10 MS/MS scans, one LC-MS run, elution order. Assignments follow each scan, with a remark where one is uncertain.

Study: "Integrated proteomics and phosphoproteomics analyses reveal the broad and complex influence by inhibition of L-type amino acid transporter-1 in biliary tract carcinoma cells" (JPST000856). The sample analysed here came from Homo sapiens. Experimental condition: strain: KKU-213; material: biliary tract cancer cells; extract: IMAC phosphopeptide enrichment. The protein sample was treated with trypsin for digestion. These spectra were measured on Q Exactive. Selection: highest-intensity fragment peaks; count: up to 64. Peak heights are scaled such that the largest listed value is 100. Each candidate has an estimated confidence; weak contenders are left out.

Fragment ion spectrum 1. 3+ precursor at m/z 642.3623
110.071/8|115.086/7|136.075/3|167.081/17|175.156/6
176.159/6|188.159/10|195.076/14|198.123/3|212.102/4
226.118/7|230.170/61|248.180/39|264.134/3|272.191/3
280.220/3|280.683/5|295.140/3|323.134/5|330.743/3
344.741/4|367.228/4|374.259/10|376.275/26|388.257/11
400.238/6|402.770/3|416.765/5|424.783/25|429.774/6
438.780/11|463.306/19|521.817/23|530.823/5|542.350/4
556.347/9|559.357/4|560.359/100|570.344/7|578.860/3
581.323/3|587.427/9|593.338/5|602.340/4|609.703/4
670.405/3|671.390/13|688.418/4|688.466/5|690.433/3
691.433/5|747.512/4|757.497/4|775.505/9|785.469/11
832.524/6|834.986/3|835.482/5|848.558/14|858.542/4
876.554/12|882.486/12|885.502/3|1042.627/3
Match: [TMT6plex]-K[TMT6plex]TSTPS[Phospho]PQPSK[TMT6plex] [good]
Modifications: a TMT 6/10/11-plex tag on the N-terminus, a TMT 6/10/11-plex tag on K1, phosphorylation on S6 and a TMT 6/10/11-plex tag on K11; Chemical formula: C73[13C]12H145N17[15N]3O27P
Identified fragments: int PQ-28 at 198.123, int PQ at 226.118, tag ion at 230.170, y3(2+) at 280.683, b2(2+) at 344.741, y1 at 376.275, b3(2+) at 388.257, b4-18(2+) at 429.774, b4(2+) at 438.780, y2 at 463.306, b6-98(2+) at 521.817, y3-18 at 542.350, y3 at 560.359, b7-98(2+) at 570.344, b1 at 587.427, p-98(3+) at 609.703, y4-18 at 670.405, y4-17 at 671.390, y4 at 688.418, a3 at 747.512, b3-18 at 757.497, b3 at 775.505, y5 at 785.469, a4 at 848.558, b4-18 at 858.542, b4 at 876.554, b6-98 at 1042.627

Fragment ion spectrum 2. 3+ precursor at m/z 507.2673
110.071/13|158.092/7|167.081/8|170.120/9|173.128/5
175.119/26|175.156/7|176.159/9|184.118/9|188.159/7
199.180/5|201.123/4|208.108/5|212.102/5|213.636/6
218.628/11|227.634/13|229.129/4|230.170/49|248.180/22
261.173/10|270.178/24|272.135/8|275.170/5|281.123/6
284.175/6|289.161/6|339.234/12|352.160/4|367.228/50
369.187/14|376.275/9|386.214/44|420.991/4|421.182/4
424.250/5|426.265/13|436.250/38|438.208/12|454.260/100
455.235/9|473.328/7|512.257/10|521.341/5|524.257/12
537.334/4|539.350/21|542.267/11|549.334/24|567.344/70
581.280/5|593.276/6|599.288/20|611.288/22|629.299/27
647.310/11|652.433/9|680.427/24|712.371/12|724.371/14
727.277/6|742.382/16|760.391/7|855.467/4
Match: [TMT6plex]-HSLLLSSS[Phospho]PNR [good]
Modifications: a TMT 6/10/11-plex tag on the N-terminus and phosphorylation on S8; Chemical formula: C59[13C]4H108N18[15N]O22P
Identified fragments: H immonium at 110.071, y1-17 at 158.092, int SL-28 at 173.128, y1 at 175.119, b1(2+) at 184.118, int SL at 201.123, int PN at 212.102, b2-18(2+) at 218.628, b2(2+) at 227.634, tag ion at 230.170, y2-17 at 272.135, b3-18(2+) at 275.170, b3(2+) at 284.175, y2 at 289.161, a1 at 339.234, b1 at 367.228, y3-17 at 369.187, y3 at 386.214, a2 at 426.265, b2-18 at 436.250, b2 at 454.260, y4-98 at 455.235, a3 at 539.350, y5-98 at 542.267, b3-18 at 549.334, b3 at 567.344, y6-98 at 629.299, a4 at 652.433, b4 at 680.427, y6 at 727.277, y7-98 at 742.382, p(2+) at 760.391, y8-98 at 855.467

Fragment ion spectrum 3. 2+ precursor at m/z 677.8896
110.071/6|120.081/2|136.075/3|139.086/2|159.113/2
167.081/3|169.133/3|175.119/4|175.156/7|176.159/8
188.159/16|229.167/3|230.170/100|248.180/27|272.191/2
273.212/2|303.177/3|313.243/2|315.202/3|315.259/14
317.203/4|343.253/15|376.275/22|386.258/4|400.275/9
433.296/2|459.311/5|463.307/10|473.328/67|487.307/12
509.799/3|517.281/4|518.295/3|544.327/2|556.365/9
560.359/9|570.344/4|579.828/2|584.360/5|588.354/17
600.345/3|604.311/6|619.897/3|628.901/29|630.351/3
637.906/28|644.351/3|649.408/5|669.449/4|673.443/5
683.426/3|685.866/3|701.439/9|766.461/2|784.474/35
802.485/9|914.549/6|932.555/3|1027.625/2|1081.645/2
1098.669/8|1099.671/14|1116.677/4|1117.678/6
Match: [TMT6plex]-LGSTLT[Phospho]PK[TMT6plex] [firm]
Modifications: a TMT 6/10/11-plex tag on the N-terminus, phosphorylation on T6 and a TMT 6/10/11-plex tag on K8; Chemical formula: C52[13C]8H106N11[15N]2O19P
Identified fragments: tag ion at 230.170, a1 at 315.259, b1 at 343.253, y1 at 376.275, b2 at 400.275, a3 at 459.311, y2 at 473.328, b3 at 487.307, y3-98 at 556.365, a4 at 560.359, b4-18 at 570.344, b4 at 588.354, p-98(2+) at 628.901, y4-98 at 669.449, a5 at 673.443, b5-18 at 683.426, b5 at 701.439, b6-98 at 784.474, y7-98 at 914.549

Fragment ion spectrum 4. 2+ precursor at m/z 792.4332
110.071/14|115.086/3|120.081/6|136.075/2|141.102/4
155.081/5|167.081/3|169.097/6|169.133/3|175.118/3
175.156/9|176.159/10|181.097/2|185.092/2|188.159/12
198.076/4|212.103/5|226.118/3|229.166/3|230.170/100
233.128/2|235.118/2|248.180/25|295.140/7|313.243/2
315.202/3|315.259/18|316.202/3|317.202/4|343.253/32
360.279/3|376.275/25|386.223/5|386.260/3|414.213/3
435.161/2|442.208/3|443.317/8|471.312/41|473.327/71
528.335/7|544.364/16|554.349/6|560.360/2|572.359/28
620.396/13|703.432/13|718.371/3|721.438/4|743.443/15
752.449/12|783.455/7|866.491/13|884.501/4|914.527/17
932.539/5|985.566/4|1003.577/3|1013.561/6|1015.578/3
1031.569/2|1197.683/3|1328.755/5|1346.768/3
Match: [TMT6plex]-LQTPNT[Phospho]FPK[TMT6plex] [firm]
Modifications: a TMT 6/10/11-plex tag on the N-terminus, phosphorylation on T6 and a TMT 6/10/11-plex tag on K9; Chemical formula: C64[13C]8H117N14[15N]2O21P
Identified fragments: F immonium at 120.081, int PN at 212.103, tag ion at 230.170, a1 at 315.259, b1 at 343.253, y1 at 376.275, a2 at 443.317, b2 at 471.312, y2 at 473.327, a3 at 544.364, b3-18 at 554.349, b3 at 572.359, y3 at 620.396, y4-98 at 703.432, p-98(2+) at 743.443, b5 at 783.455, b6-98 at 866.491, y6-98 at 914.527, b7-98 at 1013.561, y7-98 at 1015.578

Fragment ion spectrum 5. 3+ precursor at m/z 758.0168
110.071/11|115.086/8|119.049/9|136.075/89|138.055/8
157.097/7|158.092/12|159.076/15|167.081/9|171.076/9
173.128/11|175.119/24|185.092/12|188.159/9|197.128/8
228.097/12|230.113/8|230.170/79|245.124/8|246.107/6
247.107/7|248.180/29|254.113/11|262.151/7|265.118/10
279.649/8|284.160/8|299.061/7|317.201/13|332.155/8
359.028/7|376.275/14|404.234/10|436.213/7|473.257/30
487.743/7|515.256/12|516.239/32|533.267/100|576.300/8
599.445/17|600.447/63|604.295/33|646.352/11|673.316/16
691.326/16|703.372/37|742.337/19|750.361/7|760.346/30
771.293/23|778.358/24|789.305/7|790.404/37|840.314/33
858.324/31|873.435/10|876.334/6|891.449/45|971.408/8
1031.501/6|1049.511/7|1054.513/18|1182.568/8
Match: [TMT6plex]-SSS[Phospho]MSSLTGAYTSGIPSSSR [good]
Modifications: a TMT 6/10/11-plex tag on the N-terminus and phosphorylation on S3; Chemical formula: C87[13C]4H152N24[15N]O38PS
Identified fragments: Y immonium at 136.075, int PS-28 at 157.097, y1-17 at 158.092, int TG at 159.076, int PS-18 at 167.081, y1 at 175.119, int PS at 185.092, int TSG-18 at 228.097, int TGA at 230.113, tag ion at 230.170, y2-17 at 245.124, int TSG at 246.107, int YT-18 at 247.107, y2 at 262.151, int YT at 265.118, b1 at 317.201, y3-17 at 332.155, b2 at 404.234, y4 at 436.213, b3-98 at 473.257, y5-18 at 515.256, y5-17 at 516.239, y5 at 533.267, b4-98 at 604.295, y6 at 646.352, b5-98 at 691.326, y7 at 703.372, b5-18 at 771.293, b6-98 at 778.358, b5 at 789.305, y8 at 790.404, b6-18 at 858.324, y9-18 at 873.435, b6 at 876.334, y9 at 891.449, b7-18 at 971.408, b9-98 at 1049.511, y10 at 1054.513, y12 at 1182.568

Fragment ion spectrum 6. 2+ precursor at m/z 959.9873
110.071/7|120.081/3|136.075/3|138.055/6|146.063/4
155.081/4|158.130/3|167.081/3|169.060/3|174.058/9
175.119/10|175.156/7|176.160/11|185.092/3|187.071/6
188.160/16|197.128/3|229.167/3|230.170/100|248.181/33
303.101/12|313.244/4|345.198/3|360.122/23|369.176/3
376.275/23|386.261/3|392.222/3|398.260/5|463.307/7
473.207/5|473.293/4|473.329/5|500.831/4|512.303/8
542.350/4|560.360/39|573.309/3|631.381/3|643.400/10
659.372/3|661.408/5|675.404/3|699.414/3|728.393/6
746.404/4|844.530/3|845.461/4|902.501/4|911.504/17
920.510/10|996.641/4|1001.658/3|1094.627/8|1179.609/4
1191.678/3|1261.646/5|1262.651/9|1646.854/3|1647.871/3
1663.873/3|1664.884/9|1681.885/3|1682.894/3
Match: [Acetyl]-MEGISNFK[TMT6plex]T[Phospho]PSK[TMT6plex] [good]
Modifications: acetylation on the N-terminus, a TMT 6/10/11-plex tag on K8, phosphorylation on T9 and a TMT 6/10/11-plex tag on K12; Chemical formula: C76[13C]8H138N17[15N]2O27PS
Identified fragments: F immonium at 120.081, a1 at 146.063, b1 at 174.058, tag ion at 230.170, b2 at 303.101, b3 at 360.122, y1 at 376.275, y2 at 463.307, b4 at 473.207, y3-18 at 542.350, y3 at 560.360, y7-98(2+) at 631.381, y4-98 at 643.400, b9-98 at 1261.646

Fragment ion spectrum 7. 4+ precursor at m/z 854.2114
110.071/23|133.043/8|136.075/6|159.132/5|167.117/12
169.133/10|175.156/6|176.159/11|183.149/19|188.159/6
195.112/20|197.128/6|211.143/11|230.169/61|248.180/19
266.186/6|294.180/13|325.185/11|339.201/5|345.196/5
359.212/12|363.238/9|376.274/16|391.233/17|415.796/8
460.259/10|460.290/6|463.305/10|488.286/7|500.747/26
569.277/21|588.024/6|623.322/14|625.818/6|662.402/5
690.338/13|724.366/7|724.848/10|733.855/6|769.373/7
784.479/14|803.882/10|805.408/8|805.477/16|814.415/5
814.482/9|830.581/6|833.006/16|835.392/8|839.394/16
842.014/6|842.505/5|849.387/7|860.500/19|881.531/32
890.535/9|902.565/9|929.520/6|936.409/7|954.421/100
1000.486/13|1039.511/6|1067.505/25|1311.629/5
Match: [TMT6plex]-ETYTDDLPPPPVPPPAIK[TMT6plex]S[Phospho]PTAQSK[TMT6plex] [firm]
Modifications: a TMT 6/10/11-plex tag on the N-terminus, a TMT 6/10/11-plex tag on K18, phosphorylation on S19 and a TMT 6/10/11-plex tag on K25; Chemical formula: C144[13C]12H249N31[15N]3O48P
Identified fragments: Y immonium at 136.075, tag ion at 230.169, int PPV at 294.180, b1 at 359.212, y1 at 376.274, int PPPV at 391.233, b2 at 460.259, y2 at 463.305, int PPPPV at 488.286, b3 at 623.322, y4 at 662.402, b4 at 724.366, y11-98(2+) at 784.479, y12-98(2+) at 833.006, b5 at 839.394, y6 at 860.500, y13-98(2+) at 881.531, y7-98 at 929.520, b6-18 at 936.409, b6 at 954.421, a7 at 1039.511, b7 at 1067.505

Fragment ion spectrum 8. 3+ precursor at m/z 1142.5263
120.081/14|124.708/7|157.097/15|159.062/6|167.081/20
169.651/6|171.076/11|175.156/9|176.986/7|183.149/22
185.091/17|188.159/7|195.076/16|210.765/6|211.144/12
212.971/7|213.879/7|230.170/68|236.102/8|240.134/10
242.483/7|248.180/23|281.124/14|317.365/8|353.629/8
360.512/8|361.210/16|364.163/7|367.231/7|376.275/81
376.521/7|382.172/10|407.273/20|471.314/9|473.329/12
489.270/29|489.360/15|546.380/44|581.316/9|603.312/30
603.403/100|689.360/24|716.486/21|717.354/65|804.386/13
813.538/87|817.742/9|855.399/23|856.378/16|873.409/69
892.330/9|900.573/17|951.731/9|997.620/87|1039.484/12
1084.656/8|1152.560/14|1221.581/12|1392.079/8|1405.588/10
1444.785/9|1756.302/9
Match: [TMT6plex]-MQNNSS[Phospho]PSIS[Phospho]PNTSFTSDGSPSPLGGIK[TMT6plex] [tentative] / [TMT6plex]-MQNNSS[Phospho]PS[Phospho]ISPNTSFTSDGSPSPLGGIK[TMT6plex] [speculative] / [TMT6plex]-MQNNSS[Phospho]PSISPNTS[Phospho]FTSDGSPSPLGGIK[TMT6plex] [speculative] / [TMT6plex]-MQNNSS[Phospho]PSISPNT[Phospho]SFTSDGSPSPLGGIK[TMT6plex] [speculative]
Identified fragments for the leading candidate: F immonium at 120.081, int PS-28 at 157.097, int PS-18 at 167.081, int PL-28 at 183.149, int PS at 185.091, int PL at 211.144, tag ion at 230.170, b1 at 361.210, y1 at 376.275, y6(2+) at 407.273, b2 at 489.270, y2 at 489.360, y3 at 546.380, b3 at 603.312, y4 at 603.403, a4 at 689.360, y5 at 716.486, b4 at 717.354, b5 at 804.386, y6 at 813.538, b6-98 at 873.409, y7 at 900.573, y8 at 997.620, y9 at 1084.656, y13 at 1444.785

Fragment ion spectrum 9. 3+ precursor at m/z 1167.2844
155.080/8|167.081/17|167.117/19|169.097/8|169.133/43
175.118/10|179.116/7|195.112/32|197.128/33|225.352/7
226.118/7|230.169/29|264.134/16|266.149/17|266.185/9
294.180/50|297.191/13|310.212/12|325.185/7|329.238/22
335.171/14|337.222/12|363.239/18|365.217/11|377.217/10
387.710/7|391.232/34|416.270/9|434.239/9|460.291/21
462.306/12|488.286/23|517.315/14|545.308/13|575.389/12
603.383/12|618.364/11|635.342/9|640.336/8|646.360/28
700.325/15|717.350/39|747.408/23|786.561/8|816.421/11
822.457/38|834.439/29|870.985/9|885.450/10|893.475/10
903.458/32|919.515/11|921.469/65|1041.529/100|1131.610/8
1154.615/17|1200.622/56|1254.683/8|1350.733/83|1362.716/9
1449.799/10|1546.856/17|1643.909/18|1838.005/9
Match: [TMT6plex]-VSTETSSPLS[Phospho]PPAVPPPPVPVLPGAVPSQTER [firm]
Modifications: a TMT 6/10/11-plex tag on the N-terminus and phosphorylation on S10; Chemical formula: C151[13C]4H253N37[15N]O51P
Identified fragments: int PG at 155.080, int PP-28 at 167.117, int PA at 169.097, int VP-28 at 169.133, y1 at 175.118, int PP at 195.112, int VP at 197.128, int PGA at 226.118, tag ion at 230.169, int PPA at 266.149, int VPP at 294.180, int PVL at 310.212, int PGAV at 325.185, b1 at 329.238, int PPAV at 365.217, int VPPP at 391.232, b2 at 416.270, int PPPPV at 488.286, b3 at 517.315, int PPVPVL at 603.383, a4 at 618.364, b4 at 646.360, y6-17 at 700.325, y6 at 717.350, b5 at 747.408, y7 at 816.421, y16(2+) at 822.457, b6 at 834.439, y17(2+) at 870.985, a7 at 893.475, b7-18 at 903.458, y18(2+) at 919.515, b7 at 921.469, y10 at 1041.529, b9 at 1131.610, y11 at 1154.615, b10-98 at 1200.622, y13 at 1350.733, y14 at 1449.799, y15 at 1546.856, y16 at 1643.909, y18 at 1838.005

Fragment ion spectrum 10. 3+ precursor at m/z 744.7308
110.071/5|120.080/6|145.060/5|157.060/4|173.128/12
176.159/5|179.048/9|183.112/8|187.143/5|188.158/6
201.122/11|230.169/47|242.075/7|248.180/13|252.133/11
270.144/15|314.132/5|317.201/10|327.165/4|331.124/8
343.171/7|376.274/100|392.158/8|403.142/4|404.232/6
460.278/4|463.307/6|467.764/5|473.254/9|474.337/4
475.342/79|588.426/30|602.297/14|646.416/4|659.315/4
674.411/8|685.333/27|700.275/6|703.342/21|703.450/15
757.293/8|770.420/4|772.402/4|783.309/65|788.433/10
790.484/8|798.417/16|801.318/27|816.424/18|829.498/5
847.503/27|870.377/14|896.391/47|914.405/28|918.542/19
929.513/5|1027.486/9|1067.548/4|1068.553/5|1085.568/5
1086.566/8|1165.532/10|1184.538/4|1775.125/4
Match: [TMT6plex]-SSS[Phospho]ETILSSLAGSDIVK[TMT6plex] [good]
Modifications: a TMT 6/10/11-plex tag on the N-terminus, phosphorylation on S3 and a TMT 6/10/11-plex tag on K17; Chemical formula: C87[13C]8H165N20[15N]2O36P
Identified fragments: int GS at 145.060, int LS-28 at 173.128, int LS-18 at 183.112, int LS at 201.122, tag ion at 230.169, b1 at 317.201, int AGSD at 331.124, y1 at 376.274, b2 at 404.232, b3-98 at 473.254, y2 at 475.342, y3 at 588.426, b4-98 at 602.297, b4 at 700.275, b5-98 at 703.342, y4 at 703.450, b5-18 at 783.309, y5 at 790.484, b5 at 801.318, b6-98 at 816.424, y6-18 at 829.498, y6 at 847.503, b6-18 at 896.391, b6 at 914.405, y7 at 918.542, b7-98 at 929.513, b7 at 1027.486